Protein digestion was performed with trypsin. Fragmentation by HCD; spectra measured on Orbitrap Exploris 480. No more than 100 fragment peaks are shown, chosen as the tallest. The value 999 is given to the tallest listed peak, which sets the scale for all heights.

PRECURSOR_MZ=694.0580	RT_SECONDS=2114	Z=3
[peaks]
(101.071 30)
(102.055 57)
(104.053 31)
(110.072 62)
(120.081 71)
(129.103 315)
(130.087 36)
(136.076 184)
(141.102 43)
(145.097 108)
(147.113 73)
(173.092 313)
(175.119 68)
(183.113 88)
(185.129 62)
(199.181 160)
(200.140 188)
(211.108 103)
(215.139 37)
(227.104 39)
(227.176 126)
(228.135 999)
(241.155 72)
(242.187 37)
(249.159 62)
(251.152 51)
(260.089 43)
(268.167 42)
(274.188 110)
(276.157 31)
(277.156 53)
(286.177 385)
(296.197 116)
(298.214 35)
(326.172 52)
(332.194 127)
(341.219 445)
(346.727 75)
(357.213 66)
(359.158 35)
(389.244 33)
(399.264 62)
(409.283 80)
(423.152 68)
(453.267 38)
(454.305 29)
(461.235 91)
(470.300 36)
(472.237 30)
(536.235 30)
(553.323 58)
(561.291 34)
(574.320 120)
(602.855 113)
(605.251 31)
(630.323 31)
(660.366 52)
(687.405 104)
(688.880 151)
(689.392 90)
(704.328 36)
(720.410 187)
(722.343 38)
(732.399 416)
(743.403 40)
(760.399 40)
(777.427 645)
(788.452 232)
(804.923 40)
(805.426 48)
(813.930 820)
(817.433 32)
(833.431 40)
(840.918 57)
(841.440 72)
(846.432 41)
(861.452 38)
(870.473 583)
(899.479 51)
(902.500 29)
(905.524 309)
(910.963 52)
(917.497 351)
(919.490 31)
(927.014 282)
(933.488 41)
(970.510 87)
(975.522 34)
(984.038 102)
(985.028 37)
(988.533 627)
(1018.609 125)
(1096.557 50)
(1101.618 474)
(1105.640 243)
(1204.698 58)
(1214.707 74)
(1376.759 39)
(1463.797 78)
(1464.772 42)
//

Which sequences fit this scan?
#1 INILYSGDVSLKGPSFTIR: secure

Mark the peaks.
175.119 y1; 720.410 y6; 777.427 y7; 905.524 y8; 453.267 y8^2+; 1018.609 y9; 1105.640 y10; 553.323 y10^2+; 1204.698 y11; 602.855 y11^2+; 660.366 y12^2+; 1376.759 y13; 688.880 y13^2+; 1463.797 y14; 732.399 y14^2+; 813.930 y15^2+; 870.473 y16^2+; 927.014 y17^2+; 984.038 y18^2+; 228.135 b2; 341.219 b3; 454.305 b4; 975.522 b9; 760.399 y7-17; 804.923 y15-18^2+; 805.426 y15-17^2+; 211.108 b2-17; 743.403 b7-18; 200.140 a2; 199.181 internal IL-28; 215.139 internal TI; 227.176 internal IL; 242.187 internal LK; 249.159 internal LY-28; 260.089 internal SGD; 277.156 internal LY; 359.158 internal SGDV; 423.152 internal YSGD; 120.081 Imm-F; 136.076 Imm-Y
Likely interfering peptide: TAILAETLLEGGAK, charge 2, m/z 693.90; its peaks: 147.113 y1; 173.092 b2; 286.177 b3; 332.194 y4; 399.264 b4; 461.235 y5; 470.300 b5; 574.320 y6; 687.405 y7; 788.452 y8; 917.497 y9; 988.533 y10; 1101.618 y11; 1214.707 y12